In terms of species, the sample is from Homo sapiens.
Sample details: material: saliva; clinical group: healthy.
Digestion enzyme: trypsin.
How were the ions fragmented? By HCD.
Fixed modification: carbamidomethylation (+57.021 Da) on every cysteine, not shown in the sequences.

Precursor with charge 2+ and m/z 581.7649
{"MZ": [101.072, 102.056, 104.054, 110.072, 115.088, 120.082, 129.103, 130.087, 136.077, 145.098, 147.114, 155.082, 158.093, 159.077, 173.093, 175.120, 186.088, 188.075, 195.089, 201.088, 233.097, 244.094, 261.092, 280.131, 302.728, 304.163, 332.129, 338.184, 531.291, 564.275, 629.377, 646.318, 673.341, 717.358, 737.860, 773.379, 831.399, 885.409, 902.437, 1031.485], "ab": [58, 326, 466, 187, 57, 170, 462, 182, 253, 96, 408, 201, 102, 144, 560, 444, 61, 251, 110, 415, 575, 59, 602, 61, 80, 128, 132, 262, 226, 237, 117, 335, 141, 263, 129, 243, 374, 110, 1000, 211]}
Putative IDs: {"MQ(+0.98)ANADQVER": "99%"}
Modified residues: deamidation on Q2; Theoretical neutral mass: 1161.5084 Da; Precursor mass error: +5.9 ppm; Bond coverage: 8 of 9; From protein: Envoplakin (EVPL, Q92817); Position in protein: 46-55; Residues whose order the peaks leave open: Q7-V8
Explained peaks: {"y(1)": 175.120, "y(2)": 304.163, "y(4)": 531.291, "y(5)": 646.318, "y(6)": 717.358, "y(7)": 831.399, "y(8)": 902.437, "y(9)": 1031.485, "b(2)": 261.092, "b(3)": 332.129, "y(1)-17": 158.093, "y(8)-17": 885.409, "a(2)": 233.097, "int. Q(+0.98)A-28": 173.093, "int. AN": 186.088, "int. Q(+0.98)A": 201.088, "int. DQ": 244.094, "imm Q": 101.072, "imm E": 102.056, "imm M": 104.054}